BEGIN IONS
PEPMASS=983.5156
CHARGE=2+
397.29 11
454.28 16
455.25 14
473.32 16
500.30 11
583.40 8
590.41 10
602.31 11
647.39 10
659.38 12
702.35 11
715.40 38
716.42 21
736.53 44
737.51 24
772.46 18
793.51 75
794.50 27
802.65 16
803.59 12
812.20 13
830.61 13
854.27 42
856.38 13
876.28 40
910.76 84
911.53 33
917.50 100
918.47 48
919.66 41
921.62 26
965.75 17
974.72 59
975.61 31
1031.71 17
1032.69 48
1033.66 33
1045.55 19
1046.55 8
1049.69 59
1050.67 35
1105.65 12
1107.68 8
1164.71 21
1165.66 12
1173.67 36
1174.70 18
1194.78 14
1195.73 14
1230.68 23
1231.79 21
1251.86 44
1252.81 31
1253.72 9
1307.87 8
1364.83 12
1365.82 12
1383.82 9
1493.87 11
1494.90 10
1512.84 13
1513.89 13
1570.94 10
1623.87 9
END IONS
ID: SQKEEISDQKPIEH[+57.0215]IK
Chance of being right: 75%
Alternative assignments: anything else (25%)
Observed mass: 1965.017 Da
Fragment assignments: 454.28 [y3], 473.32 [b4], 583.40 [y4], 602.31 [b5], 715.40 [b6], 716.42 [b6 M+1], 793.51 [y6], 794.50 [y6 M+1], 812.20 [y13++], 854.27 [b14++], 876.28 [y14++], 910.76 [b15++], 917.50 [b8], 918.47 [b8 M+1], 921.62 [y7], 974.72 [p-H2O++], 1031.71 [y8-H2O], 1032.69 [y8-NH3], 1033.66 [y8-NH3 M+1], 1045.55 [b9], 1046.55 [b9 M+1], 1049.69 [y8], 1050.67 [y8 M+1], 1164.71 [y9], 1165.66 [y9 M+1], 1173.67 [b10], 1174.70 [b10 M+1], 1251.86 [y10], 1252.81 [y10 M+1], 1364.83 [y11], 1365.82 [y11 M+1], 1383.82 [b12], 1493.87 [y12], 1494.90 [y12 M+1], 1512.84 [b13], 1513.89 [b13 M+1]

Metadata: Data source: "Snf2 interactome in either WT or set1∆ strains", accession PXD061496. Species: Saccharomyces cerevisiae. Proteins were proteolysed with trypsin. Measurements were performed with Orbitrap Fusion as the instrument. MS2 resolution: low (0.5 m/z tolerance).